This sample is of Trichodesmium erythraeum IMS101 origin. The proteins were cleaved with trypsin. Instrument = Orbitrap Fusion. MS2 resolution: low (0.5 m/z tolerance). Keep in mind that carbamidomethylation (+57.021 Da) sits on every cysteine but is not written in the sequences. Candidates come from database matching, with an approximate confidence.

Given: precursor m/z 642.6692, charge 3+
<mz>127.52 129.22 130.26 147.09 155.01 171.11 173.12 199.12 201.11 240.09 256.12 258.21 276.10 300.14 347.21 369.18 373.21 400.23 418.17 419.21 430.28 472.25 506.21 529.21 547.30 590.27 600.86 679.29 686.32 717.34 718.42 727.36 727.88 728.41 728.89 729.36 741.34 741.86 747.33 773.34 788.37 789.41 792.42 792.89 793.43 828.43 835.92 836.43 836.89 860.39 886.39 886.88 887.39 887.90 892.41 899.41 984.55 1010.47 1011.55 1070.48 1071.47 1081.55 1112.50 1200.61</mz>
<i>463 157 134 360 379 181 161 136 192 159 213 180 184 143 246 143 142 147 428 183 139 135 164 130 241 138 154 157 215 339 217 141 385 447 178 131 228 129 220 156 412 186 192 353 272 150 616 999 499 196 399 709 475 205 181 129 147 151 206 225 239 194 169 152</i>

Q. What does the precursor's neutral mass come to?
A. The m/z less the proton mass (1.00728), all multiplied by 3, is 1924.986 Da.

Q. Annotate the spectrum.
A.
836.43  y16++
886.88  y17++
418.17  y4
788.37  y8
727.88  y14++
155.01  b2
147.09  y1
792.89  y15++
717.34  y7
347.21  y3
547.30  y5
256.12  b3
789.41  y8 iso1
276.10  y2
506.21  b10++
1010.47  b10
400.23  y4-H2O
727.36  b7
472.25  b5
529.21  y5-H2O
899.41  y9-NH3

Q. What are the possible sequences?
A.
* GPTSEVRPSVQAGIEAAEK (high)

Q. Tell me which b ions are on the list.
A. b2, b3, b5, b7 and b10.